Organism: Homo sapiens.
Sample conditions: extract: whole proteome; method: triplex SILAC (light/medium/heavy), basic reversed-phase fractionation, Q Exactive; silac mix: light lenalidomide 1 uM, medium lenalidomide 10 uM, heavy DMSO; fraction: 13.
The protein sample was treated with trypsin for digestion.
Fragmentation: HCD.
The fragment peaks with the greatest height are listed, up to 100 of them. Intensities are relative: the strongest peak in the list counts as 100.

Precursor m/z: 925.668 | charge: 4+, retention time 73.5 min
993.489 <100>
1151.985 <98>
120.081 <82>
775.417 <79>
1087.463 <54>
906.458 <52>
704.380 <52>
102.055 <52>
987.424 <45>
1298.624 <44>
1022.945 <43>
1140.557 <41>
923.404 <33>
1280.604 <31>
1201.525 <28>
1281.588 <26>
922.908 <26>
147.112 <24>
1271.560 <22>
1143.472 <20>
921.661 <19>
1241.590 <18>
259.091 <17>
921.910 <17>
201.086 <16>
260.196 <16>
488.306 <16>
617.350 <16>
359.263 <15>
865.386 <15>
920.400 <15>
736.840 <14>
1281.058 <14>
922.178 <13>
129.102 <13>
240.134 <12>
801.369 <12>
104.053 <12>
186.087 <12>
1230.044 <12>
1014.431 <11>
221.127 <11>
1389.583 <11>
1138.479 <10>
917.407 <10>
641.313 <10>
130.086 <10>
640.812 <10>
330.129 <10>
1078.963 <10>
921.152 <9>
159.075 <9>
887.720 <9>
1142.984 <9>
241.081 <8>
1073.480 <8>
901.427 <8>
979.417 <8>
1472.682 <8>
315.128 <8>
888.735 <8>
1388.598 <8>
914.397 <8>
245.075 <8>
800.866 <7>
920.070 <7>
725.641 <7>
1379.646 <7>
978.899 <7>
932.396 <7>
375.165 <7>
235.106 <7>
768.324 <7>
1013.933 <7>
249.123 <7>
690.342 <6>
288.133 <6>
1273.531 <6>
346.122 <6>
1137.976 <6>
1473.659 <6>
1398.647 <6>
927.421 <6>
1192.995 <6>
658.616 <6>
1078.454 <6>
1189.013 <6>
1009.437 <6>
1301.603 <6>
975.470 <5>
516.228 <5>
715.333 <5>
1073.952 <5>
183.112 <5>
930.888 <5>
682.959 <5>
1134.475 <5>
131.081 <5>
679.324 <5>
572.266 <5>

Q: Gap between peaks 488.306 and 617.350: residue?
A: The residue mass of glutamate (E) is 129.043, which matches the gap of 129.044.

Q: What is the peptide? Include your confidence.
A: NAEKELTDRNWDQEDEAEEVGTFSMASEEVLK
Estimated confidence: very strong

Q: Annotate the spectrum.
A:
993.489  y9
1151.985  b19²⁺
120.081  imm F
775.417  y7
1087.463  b18²⁺
906.458  y8
704.380  y6
102.055  imm E
987.424  b16²⁺
1298.624  y12
1022.945  b17²⁺
1140.557  y10
923.404  b15²⁺+i
1280.604  y12-H2O
1201.525  b20²⁺
1281.588  y12-NH3
922.908  b15²⁺
147.112  y1
1271.560  b22-H2O²⁺
1143.472  b19-NH3²⁺
1241.590  y11
259.091  EE internal
201.086  AE internal
260.196  y2
488.306  y4
617.350  y5
359.263  y3
865.386  b14²⁺
736.840  b12²⁺
129.102  y1-H2O
801.369  b13²⁺+i
104.053  imm M
186.087  b2
1014.431  b17-NH3²⁺
221.127  TF-CO internal
641.313  y12-H2O²⁺+i
130.086  y1-NH3
640.812  y12-H2O²⁺
330.129  EAE internal
1078.963  b18-H2O²⁺+i
159.075  GT internal
1142.984  b19-H2O²⁺
241.081  EE-H2O internal
901.427  b8
1472.682  b12
315.128  b3
1388.598  b24-H2O²⁺
914.397  b15-NH3²⁺
245.075  ED internal
800.866  b13²⁺
235.106  FS internal
768.324  b19³⁺
1013.933  b17-H2O²⁺
249.123  TF internal
690.342  y13-H2O²⁺
346.122  SEE internal
1192.995  b20-NH3²⁺
658.616  b16³⁺
1078.454  b18-H2O²⁺
975.470  y9-H2O
131.081  GT-CO internal
679.324  b11²⁺
572.266  b5

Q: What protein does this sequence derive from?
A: Nuclear pore complex protein Nup50 (NUP50, Q9UKX7), residues 5 to 36.